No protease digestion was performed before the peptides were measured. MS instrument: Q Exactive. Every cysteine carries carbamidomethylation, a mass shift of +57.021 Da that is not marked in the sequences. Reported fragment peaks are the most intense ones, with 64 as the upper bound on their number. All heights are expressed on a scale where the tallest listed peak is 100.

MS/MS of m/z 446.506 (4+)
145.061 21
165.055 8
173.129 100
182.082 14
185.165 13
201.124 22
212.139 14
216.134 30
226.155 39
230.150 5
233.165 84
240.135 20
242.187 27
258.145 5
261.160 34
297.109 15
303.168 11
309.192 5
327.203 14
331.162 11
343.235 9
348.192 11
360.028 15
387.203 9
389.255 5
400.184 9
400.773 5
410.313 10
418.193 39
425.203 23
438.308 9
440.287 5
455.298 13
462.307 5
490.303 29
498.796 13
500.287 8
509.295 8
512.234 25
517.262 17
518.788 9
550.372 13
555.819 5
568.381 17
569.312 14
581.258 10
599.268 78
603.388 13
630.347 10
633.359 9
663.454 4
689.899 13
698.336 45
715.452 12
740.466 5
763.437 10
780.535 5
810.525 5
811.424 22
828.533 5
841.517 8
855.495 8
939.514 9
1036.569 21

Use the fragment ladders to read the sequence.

The precursor ion at m/z 446.506 carries charge 4+, so its neutral mass is 1781.995 Da.

With water plus a proton (19.018) as the starting point, the y ladder from the C-terminus reads:
y1 182.082: +163.064 = Y
y2 297.109: +115.027 = D
y3 425.203: +128.094 = K
y4 512.234: +87.031 = S
y5 599.268: +87.034 = S
y6 698.336: +99.068 = V
y7 811.424: +113.088 = L/I
y8 939.514: +128.090 = K
y9 1036.569: +97.055 = P
Last y ion to MH+: 746.43 = a stretch of undetermined residues

The b ladder begins at 1.007 (a proton) and is read from the N-terminus:
b2 145.061: +144.054 = a gap that may be G + S (this step gives no order)
b3 258.145: +113.084 = L/I

b 258.145 plus y 1036.569 differs from the neutral mass plus two protons by 489.30 = a stretch of undetermined residues

These steps get as far as [gap 144.054]L[gap 489.30]PKLVSSKDY, leaving the gaps open. Each L may be isoleucine.

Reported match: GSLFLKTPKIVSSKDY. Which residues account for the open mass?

The gap of 144.054 is GS, calculated 144.053.
The gap of 489.30 is FLKT, calculated 489.295.
The whole peptide comes to 1781.993 Da, against 1781.995 measured.

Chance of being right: 99%
Labelled peaks: 599.268 y5, 698.336 y6, 418.193 internal-SSKD, 490.303 internal-FLKT, 512.234 y4, 425.203 y3, 811.424 y7, 145.061 b2, 1036.569 y9, 240.135 b3-H2O, 297.109 y2, 182.082 y1, 569.312 y10^2, 327.203 internal-KTP, 689.899 y12^2, 455.298 internal-KTPK, 348.192 internal-SLF, 331.162 internal-SKD, 303.168 internal-SSK, 763.437 y13^2, 581.258 y5-H2O, 343.235 internal-LKT, 438.308 internal-PKIV, 633.359 y11^2, 518.788 y9^2, 387.203 b4-H2O, 939.514 y8, 509.295 y13^3, 500.287 b5-H2O, 389.255 internal-FLK, 230.150 a3, 440.287 internal-LKTP, 309.192 internal-KTP-H2O, 258.145 b3